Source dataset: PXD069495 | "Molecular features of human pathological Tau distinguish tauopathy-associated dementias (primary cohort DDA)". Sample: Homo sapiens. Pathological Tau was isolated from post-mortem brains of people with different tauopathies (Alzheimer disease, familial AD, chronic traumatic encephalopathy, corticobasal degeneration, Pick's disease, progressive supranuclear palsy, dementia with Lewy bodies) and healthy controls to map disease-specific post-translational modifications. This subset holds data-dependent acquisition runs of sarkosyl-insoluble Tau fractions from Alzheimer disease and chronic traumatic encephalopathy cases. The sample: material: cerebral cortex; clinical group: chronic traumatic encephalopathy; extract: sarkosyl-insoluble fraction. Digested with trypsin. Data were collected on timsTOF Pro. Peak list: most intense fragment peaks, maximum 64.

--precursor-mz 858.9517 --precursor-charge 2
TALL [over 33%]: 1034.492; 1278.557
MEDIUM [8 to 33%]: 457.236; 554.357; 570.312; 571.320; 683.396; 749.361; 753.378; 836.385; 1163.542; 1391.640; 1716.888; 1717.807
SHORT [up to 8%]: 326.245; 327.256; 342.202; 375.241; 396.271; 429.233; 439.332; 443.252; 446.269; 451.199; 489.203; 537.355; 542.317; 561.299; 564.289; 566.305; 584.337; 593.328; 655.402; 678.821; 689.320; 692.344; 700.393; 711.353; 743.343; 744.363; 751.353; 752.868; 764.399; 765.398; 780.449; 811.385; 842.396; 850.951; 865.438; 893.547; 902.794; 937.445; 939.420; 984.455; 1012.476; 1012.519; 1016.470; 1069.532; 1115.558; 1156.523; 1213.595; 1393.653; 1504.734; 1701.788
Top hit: VLILDEPTSGMDAISR
P(correct): 99%
Formula: C73H125N19O26S | Calculated mass: 1715.8764 Da | Explained intensity: 63% | Cleavages seen: 12 of 15 | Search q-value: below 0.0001 | Taxon: Homo sapiens | Measured neutral mass: 1715.889 Da
Marked peaks:
1034.492  y10
1278.557  y12
1163.542  y11
1391.640  y13
1716.888  parent
683.396  b6
836.385  y8
749.361  y7
554.357  b5
439.332  b4
326.245  b3
752.868  y14++
342.202  internal ILD
561.299  y5
937.445  y9
655.402  a6
692.344  y6
1504.734  y14
744.363  y14-NH3++
446.269  y4
780.449  b7
375.241  y3
1016.470  y10-H2O